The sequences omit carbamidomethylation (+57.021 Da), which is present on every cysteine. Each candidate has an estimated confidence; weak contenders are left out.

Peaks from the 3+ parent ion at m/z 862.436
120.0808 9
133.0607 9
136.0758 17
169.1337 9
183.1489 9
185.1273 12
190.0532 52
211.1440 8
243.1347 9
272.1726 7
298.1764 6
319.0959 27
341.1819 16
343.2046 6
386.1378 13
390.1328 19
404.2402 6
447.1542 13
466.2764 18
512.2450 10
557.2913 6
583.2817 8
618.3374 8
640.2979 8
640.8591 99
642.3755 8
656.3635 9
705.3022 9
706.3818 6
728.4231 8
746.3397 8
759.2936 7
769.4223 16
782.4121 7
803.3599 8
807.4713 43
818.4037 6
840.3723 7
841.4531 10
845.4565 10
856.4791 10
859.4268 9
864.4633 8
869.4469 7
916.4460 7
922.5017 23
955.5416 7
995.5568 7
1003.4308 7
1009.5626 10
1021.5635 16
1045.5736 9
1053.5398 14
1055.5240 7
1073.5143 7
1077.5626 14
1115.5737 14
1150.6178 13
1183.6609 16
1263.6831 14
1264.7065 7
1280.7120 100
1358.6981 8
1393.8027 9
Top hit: (ac)-M(ox)EAGPSGAAAGAYLPPLQQVFQAPR (prob. 99%)
Modified residues: acetylation on the N-terminus and oxidation on M1
Formula: C115H177N31O35S
From protein: Protein argonaute-1 (AGO1, Q9UL18)
Protein's organism: Homo sapiens
Observed mass: 2584.286 Da
What each peak is:
m/z 272.1726: y2
m/z 343.2046: y3
m/z 618.3374: y5
m/z 845.4565: y7
m/z 1183.6609: y10
m/z 1280.7120: y11
m/z 640.8591: y11++
m/z 1393.8027: y12
m/z 190.0532: b1
m/z 319.0959: b2
m/z 390.1328: b3
m/z 447.1542: b4
m/z 759.2936: b8
m/z 1263.6831: y11-NH3
m/z 183.1489: int LP-CO
m/z 211.1440: int LP
m/z 120.0808: F immonium
m/z 136.0758: Y immonium

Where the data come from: Material from Homo sapiens was analysed. Sample conditions: material: prostate tissue, FFPE radical prostatectomy; extract: whole cell protein extract, FASP digest; method: super-SILAC spike-in, SAX fractionation, Q Exactive. Protein cleavage by trypsin. Which fragmentation method? HCD.